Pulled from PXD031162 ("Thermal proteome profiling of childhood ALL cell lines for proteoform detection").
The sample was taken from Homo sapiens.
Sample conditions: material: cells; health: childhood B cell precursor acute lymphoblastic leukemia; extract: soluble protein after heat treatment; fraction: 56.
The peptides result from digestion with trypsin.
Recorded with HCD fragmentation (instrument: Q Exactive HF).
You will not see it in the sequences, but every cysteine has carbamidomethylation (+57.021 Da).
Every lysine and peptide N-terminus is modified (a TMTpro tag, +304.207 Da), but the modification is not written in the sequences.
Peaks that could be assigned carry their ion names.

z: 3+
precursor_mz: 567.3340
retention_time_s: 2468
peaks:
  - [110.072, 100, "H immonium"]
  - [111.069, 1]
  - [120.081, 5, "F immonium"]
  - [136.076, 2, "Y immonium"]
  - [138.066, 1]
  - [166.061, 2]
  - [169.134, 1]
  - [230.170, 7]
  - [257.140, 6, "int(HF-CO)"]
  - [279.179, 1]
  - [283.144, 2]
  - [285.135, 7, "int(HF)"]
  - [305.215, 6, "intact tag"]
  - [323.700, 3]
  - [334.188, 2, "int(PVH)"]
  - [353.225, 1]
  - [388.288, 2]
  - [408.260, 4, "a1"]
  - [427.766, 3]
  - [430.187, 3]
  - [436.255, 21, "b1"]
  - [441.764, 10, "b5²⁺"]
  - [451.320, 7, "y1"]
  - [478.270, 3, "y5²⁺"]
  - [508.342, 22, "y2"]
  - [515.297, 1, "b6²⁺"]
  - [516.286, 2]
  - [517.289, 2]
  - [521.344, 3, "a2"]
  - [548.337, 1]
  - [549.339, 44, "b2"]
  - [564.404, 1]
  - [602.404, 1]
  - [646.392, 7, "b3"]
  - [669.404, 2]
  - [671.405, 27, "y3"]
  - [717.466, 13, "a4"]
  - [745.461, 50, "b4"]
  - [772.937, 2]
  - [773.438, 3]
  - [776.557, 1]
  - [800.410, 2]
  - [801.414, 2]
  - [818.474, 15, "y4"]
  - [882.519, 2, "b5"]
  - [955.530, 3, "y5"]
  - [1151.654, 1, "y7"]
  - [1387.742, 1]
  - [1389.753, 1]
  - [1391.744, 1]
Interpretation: MLPVHFYGK
Estimated probability: 99%
Mass error: +1.5 ppm; Matched intensity: 88%; Source protein: Glycogen phosphorylase, liver form (PYGL, P06737); Taxon: Homo sapiens; Measured neutral mass: 1698.980 Da; Cleavage: one end was not made by the enzyme; Order not fixed by the main ion series: none